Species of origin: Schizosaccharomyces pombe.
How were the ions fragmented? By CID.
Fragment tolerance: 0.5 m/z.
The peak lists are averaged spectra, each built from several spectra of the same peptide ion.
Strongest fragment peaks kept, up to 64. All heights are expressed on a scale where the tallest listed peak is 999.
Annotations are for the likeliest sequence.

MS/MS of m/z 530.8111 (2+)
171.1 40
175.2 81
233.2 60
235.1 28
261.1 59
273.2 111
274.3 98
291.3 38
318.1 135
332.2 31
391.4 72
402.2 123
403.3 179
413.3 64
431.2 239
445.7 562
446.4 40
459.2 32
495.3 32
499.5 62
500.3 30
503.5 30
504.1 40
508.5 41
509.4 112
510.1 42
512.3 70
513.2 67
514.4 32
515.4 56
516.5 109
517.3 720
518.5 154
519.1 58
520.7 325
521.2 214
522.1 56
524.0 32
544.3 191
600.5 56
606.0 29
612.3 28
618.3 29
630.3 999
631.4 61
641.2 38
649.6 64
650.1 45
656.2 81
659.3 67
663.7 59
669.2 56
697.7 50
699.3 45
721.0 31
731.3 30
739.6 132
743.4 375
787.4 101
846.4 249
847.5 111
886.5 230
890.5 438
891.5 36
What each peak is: 171.1 (b2) | 175.2 (y1) | 318.1 (b3) | 402.2 (y3) | 413.3 (b4-H2O) | 431.2 (b4) | 445.7 (y7 2+) | 517.3 (y4) | 544.3 (b5) | 612.3 (y5-H2O) | 630.3 (y5) | 659.3 (b6) | 743.4 (y6) | 787.4 (b7) | 886.5 (b8) | 890.5 (y7) | 891.5 (y7 isotope)
First choice: VAFILDQVR - firm
Mods: none; Formula: C49H81N13O13; Calculated mass: 1059.6077 Da; Explained intensity: 56%; Cleavages seen: 7 of 8; Stretches of unproven order: V1-A2